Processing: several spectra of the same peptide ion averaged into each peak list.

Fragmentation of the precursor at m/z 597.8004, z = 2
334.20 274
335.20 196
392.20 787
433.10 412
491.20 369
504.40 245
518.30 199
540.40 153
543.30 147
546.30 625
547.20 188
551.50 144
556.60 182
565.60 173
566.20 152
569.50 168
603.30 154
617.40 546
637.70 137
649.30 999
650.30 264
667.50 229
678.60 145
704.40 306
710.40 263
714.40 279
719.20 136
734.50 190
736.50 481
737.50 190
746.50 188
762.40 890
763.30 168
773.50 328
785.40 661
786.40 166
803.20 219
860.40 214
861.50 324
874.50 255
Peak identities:
335.20  y2+ +C(+57.02)R
392.20  y3+ +G
491.20  y4+ +V
649.30  y6+ +AS
762.40  y7+ +L
861.50  y8+ +V
540.40  y10++ +AF
334.20  b3+ +DAF
433.10  b4+ +V
546.30  b5+ +L
617.40  b6+ +A
704.40  b7+ +S
860.40  b9+ +VG
785.40  b8-H2O+
518.30  a5+
547.20  b5+ 13C
650.30  y6+ 13C
763.30  y7+ 13C
786.40  b8-H2O+ 13C
Rank 1: DAFVLASVGC(+57.02)R
Match confidence: 0.99
Modifications: carbamidomethylation on C10
Calculated monoisotopic mass: 1193.5863 Da
Share of listed intensity explained: 64%
Bonds covered: 8 of 10
Protein: Ribosomal RNA small subunit methyltransferase J (rsmJ, P68567)
Protein positions: 102-112
Taxon: Escherichia coli

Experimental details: Species of origin: Escherichia coli. Fragmentation type: CID. The fragment scans are low resolution (about ±0.5 m/z).